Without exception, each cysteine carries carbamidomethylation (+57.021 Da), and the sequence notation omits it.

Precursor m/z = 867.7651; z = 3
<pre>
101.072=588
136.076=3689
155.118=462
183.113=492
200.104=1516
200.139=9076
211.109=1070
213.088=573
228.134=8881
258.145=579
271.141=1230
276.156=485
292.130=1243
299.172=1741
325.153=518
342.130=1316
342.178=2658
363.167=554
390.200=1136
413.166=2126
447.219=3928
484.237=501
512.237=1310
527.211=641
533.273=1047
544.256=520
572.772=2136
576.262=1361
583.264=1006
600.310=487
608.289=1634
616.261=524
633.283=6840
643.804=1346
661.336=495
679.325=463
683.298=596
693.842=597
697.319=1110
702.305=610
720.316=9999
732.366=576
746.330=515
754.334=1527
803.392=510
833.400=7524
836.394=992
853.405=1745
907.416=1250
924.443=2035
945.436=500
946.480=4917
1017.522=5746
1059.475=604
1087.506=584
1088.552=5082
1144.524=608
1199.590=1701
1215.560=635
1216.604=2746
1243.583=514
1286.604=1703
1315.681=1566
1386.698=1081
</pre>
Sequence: NINPDEAVAYGAAVQAAILSGEGNEK - firm, 99%
Modified residues: none; Theoretical neutral mass: 2600.2718 Da; Precursor error: +0.6 ppm; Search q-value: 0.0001; Order not fixed by the main ion series: N1-I2, P4-E6, E25-K26
Fragment matches: 720.316 y7, 200.139 a2, 228.134 b2, 833.400 y8, 633.283 y6, 1017.522 y10, 1088.552 y11, 946.480 y9, 447.219 y4, 136.076 imm(Y), 1216.604 y12, 342.178 b3, 413.166 internal PDEA, 924.443 b9, 853.405 b8, 299.172 internal AVQ, 1286.604 b13, 1199.590 y12-NH3, 1315.681 y13, 754.334 b7, 200.104 internal QA, 576.262 y5, 342.130 internal PDE, 512.237 internal PDEAV, 907.416 b9-NH3, 292.130 internal AYG, 271.141 internal QAA, 390.200 y3, 211.109 b2-NH3, 1215.560 b12, 702.305 y7-H2O, 1144.524 b11, 683.298 b6, 101.072 imm(Q), 1087.506 b10, 258.145 y2-H2O, 213.088 internal PD, 363.167 internal AYGA, 616.261 y6-NH3, 325.153 b3-NH3, 276.156 y2

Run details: The protease used was trypsin. Measurements were performed with Q Exactive as the instrument.